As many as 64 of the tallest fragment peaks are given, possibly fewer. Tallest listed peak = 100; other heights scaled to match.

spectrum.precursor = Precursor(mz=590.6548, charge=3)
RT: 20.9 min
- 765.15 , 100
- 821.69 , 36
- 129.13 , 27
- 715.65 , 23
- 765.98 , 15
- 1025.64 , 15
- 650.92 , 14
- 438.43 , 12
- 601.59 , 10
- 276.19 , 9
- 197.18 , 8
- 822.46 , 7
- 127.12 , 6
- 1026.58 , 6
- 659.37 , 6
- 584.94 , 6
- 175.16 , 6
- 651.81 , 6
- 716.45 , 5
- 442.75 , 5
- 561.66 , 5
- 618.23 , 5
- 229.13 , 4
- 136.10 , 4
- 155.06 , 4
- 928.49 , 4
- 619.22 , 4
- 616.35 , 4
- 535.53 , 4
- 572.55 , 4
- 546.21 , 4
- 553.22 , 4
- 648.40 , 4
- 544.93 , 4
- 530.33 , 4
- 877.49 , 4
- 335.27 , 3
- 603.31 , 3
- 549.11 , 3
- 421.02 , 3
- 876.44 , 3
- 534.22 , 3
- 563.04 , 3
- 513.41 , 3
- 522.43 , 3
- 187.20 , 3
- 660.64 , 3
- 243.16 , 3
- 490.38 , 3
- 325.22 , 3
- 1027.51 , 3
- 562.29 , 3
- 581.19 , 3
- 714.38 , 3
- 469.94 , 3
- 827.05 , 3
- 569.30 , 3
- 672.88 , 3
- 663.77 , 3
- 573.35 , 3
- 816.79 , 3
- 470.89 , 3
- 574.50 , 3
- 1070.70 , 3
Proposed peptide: KIVEVNPDTNRVETR
Certainty: 0.99
Other candidates: n/a
Mods: none
Chemical formula: C74H128N24O26
Monoisotopic mass: 1768.9432 Da
Explained intensity: 45%
Bond coverage: 8 of 14
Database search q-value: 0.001
Neutral mass: 1768.943 Da
Peak assignments:
175.16 y1
276.19 y2
438.43 y7^2
601.59 y10^2
650.92 y11^2
715.65 y12^2
765.15 y13^2
821.69 y14^2
569.30 b5

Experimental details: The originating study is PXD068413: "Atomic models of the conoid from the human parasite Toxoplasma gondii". Taxonomy: Toxoplasma gondii. Peptides were generated by digestion with trypsin. The spectra were recorded on Orbitrap Eclipse. The fragment scans are low resolution (about ±0.5 m/z).